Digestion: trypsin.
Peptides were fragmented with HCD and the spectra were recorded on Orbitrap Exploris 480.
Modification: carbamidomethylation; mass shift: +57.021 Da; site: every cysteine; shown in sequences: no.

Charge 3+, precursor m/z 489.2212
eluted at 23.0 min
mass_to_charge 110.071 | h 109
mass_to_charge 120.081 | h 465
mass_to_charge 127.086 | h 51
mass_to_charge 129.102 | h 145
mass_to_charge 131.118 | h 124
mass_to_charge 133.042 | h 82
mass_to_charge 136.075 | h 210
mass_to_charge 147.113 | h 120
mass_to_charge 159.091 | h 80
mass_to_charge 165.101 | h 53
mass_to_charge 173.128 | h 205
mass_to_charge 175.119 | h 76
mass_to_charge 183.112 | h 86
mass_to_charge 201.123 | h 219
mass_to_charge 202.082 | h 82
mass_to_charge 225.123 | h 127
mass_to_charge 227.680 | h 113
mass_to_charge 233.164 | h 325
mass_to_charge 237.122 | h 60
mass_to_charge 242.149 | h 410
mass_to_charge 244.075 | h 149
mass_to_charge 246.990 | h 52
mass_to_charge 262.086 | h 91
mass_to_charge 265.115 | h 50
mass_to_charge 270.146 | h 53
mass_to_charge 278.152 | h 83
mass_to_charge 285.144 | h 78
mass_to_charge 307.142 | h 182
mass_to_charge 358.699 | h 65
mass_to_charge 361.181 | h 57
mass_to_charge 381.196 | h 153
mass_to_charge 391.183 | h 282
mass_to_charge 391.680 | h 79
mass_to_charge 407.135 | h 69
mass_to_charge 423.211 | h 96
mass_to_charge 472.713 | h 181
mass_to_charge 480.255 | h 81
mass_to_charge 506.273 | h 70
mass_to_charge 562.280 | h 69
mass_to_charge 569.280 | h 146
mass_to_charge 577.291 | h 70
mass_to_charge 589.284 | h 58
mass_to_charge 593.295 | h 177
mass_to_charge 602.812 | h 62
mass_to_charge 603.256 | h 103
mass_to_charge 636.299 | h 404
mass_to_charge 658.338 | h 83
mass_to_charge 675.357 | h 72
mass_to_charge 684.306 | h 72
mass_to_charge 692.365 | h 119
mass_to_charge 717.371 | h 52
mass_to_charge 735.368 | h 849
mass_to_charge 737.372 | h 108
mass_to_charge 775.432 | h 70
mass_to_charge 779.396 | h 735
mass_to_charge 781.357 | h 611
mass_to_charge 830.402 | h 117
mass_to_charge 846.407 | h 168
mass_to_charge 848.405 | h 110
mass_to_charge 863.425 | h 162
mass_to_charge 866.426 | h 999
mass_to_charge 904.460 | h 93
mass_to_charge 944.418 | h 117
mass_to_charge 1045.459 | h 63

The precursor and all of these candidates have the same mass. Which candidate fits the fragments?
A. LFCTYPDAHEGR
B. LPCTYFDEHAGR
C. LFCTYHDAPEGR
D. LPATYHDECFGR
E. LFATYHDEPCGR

A
The number of matched b and y ions is 11 for A, 4 for B, 8 for C, 1 for D and 3 for E.

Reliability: 99%
Annotated peaks:
| m/z | ion |
|---|---|
| 110.071 | immonium H |
| 120.081 | immonium F |
| 133.042 | immonium C(cam) |
| 136.075 | immonium Y |
| 175.119 | y1 |
| 233.164 | a2 |
| 285.144 | y5(2+) |
| 361.181 | y3 |
| 391.183 | y7(2+) |
| 472.713 | y8(2+) |
| 569.280 | y5 |
| 603.256 | y10(2+) |
| 684.306 | y6 |
| 781.357 | y7 |
| 944.418 | y8 |
| 1045.459 | y9 |